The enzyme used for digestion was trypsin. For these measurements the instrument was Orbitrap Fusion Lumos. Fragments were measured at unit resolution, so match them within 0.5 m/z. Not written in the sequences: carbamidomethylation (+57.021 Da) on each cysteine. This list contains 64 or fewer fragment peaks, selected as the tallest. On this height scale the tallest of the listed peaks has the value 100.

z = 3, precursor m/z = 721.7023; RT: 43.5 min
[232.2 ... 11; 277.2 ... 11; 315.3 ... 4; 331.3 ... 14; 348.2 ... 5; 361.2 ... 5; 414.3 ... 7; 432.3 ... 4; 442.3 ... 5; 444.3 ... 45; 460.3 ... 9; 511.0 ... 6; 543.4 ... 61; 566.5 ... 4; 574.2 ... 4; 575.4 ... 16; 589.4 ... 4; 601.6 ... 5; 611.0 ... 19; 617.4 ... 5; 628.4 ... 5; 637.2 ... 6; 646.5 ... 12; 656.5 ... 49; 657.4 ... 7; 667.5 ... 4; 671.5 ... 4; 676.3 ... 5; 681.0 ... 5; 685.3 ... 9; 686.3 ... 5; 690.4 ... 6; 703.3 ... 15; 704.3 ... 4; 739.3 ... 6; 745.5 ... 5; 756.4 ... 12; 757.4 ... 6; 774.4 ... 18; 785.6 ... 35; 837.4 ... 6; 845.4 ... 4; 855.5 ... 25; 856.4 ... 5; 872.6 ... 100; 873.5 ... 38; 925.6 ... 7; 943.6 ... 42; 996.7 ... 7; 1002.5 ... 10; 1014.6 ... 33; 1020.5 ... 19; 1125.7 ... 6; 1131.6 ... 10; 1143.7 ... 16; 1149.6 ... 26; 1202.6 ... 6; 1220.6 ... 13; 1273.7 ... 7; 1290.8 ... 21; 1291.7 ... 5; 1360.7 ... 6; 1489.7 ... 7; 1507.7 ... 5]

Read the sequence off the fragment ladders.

The precursor at m/z 721.7023 with charge 3+ has a neutral mass of 2162.085 Da.

Take water plus a proton (19.018) as the start and read the y series from the C-terminus:
y2 232.2: +213.2 = maybe G + R, or N + V; order not shown
y3 331.3: +99.1 = V
y4 444.3: +113.0 = L/I
y5 543.4: +99.1 = V
y6 656.5: +113.1 = L/I
y7 785.6: +129.1 = E
y8 872.6: +87.0 = S
y9 943.6: +71.0 = A
y10 1014.6: +71.0 = A
y11 1143.7: +129.1 = E
y12 1290.8: +147.1 = F
The whole peptide (MH+) lies 872.3 above the last y ion, matching residues left unassigned

b ladder as read from the N-terminus, with a proton (1.007) as the base:
b? 361.2: +360.2 = residues left unassigned
b? 460.3: +99.1 = V
b? 574.2: +113.9 = N
b? 703.3: +129.1 = E
b? 774.4: +71.1 = A
b? 1020.5: +246.1 = maybe D + M, or F + V, or M(+15.99) + V; order not shown
b? 1149.6: +129.1 = E
b? 1220.6: +71.0 = A
b? 1507.7: +287.1 = maybe M + R, or T + W; order not shown

The complement of y 1290.8 lies 98.9 from b 774.4: V

From these steps alone: {360.2}VNEAVFEAASELVLV{213.2}. I and L are not distinguished.

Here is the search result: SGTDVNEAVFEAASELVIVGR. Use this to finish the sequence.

360.2 Da is SGTD, whose residues add up to 360.128.
213.2 Da is GR, whose residues add up to 213.123.
Total: 2162.086 Da calculated, 2162.085 Da from the precursor.

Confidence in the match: 0.99
Annotated peaks:
y2	232.2
y3	331.3
b4	361.2
a5	432.3
b5-18	442.3
y4	444.3
b5	460.3
y5	543.4
b11-18(2+)	566.5
b6	574.2
b11(2+)	575.4
b12(2+)	611.0
y6	656.5
y6 13C	657.4
b14-18(2+)	681.0
b7-18	685.3
b7	703.3
b7 13C	704.3
b15-18(2+)	745.5
b8-18	756.4
b8	774.4
y7	785.6
a9	845.4
b9-18	855.5
y8	872.6
y9-18	925.6
y9	943.6
y10-18	996.7
b10-18	1002.5
y10	1014.6
b10	1020.5
y11-18	1125.7
b11-18	1131.6
y11	1143.7
b11	1149.6
b12-18	1202.6
b12	1220.6
y12	1290.8
b14-18	1360.7
b15-18	1489.7
b15	1507.7